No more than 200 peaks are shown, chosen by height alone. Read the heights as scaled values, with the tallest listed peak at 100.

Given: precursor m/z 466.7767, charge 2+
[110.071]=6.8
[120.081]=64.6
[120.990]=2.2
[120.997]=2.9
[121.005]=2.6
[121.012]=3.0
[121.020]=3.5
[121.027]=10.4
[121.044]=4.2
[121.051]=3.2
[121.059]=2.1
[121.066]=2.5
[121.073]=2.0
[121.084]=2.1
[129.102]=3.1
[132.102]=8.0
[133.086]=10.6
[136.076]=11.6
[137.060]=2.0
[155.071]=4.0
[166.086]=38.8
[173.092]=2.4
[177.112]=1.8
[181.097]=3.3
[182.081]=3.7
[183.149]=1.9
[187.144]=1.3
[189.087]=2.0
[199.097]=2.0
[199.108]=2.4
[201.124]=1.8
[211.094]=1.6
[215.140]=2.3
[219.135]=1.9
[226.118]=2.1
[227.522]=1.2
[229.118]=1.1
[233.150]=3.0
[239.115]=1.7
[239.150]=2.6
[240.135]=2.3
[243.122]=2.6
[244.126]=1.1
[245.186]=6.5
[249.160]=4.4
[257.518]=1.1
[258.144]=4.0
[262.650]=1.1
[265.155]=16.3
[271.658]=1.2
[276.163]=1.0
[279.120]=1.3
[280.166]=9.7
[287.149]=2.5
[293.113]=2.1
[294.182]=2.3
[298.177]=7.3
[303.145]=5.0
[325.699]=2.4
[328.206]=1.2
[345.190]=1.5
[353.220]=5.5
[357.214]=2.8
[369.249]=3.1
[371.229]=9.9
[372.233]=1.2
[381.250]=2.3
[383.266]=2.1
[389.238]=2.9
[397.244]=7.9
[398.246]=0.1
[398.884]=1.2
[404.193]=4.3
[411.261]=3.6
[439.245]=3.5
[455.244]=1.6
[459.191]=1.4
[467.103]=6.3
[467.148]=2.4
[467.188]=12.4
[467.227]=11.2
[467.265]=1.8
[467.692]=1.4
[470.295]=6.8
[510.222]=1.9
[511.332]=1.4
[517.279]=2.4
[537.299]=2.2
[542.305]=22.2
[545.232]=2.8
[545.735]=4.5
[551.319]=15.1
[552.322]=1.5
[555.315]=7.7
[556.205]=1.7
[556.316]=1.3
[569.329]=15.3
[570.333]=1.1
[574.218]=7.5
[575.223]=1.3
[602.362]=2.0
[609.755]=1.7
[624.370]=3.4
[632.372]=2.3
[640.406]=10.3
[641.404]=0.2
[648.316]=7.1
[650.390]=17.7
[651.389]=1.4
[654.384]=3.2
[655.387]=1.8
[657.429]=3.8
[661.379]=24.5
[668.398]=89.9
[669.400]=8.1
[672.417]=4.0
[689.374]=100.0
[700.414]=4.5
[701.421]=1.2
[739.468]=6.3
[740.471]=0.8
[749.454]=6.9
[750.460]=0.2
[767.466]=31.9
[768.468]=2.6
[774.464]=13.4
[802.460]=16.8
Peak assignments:
- 166.086: y_1
- 265.155: y_2
- 258.144: b_2
- 371.229: b_3
- 569.329: b_5
- 668.398: b_6
- 767.466: b_7
- 240.135: b_2-H2O
- 353.220: b_3-H2O
- 551.319: b_5-H2O
- 276.163: b_5-H2O(2+)
- 650.390: b_6-H2O
- 325.699: b_6-H2O(2+)
- 749.454: b_7-H2O
- 640.406: a_6
- 739.468: a_7
- 181.097: int. PT-H2O
- 199.108: int. PT
- 201.124: int. TV
- 280.166: int. PTV-H2O
- 298.177: int. PTV
- 397.244: int. PTVV
- 411.261: int. LPTV
- 120.081: imm F
- 372.233: b_3 M+1
- 398.246: int. PTVV M+1
- 552.322: b_5-H2O M+1
- 570.333: b_5 M+1
- 641.404: a_6 M+1
- 651.389: b_6-H2O M+1
- 669.400: b_6 M+1
- 740.471: a_7 M+1
- 750.460: b_7-H2O M+1
- 768.468: b_7 M+1
Best candidate: KELPTVVF
Posterior probability: 98%
Not ruled out: -
Modifications: none
Calculated mass: 931.5379 Da
Mass error: +1.0 ppm
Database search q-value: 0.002
Taxon: Homo sapiens
Measured neutral mass: 931.539 Da
Order not fixed by the main ion series: K1-E2, P4-T5

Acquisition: Sample organism: Homo sapiens. The sample: material: primary tumor tissue (large intestine); clinical group: colorectal adenocarcinoma; extract: HLA class I peptides (W6/32 immunoprecipitation). There was no protease digestion in this experiment. Instrument for these spectra: Orbitrap Ascend.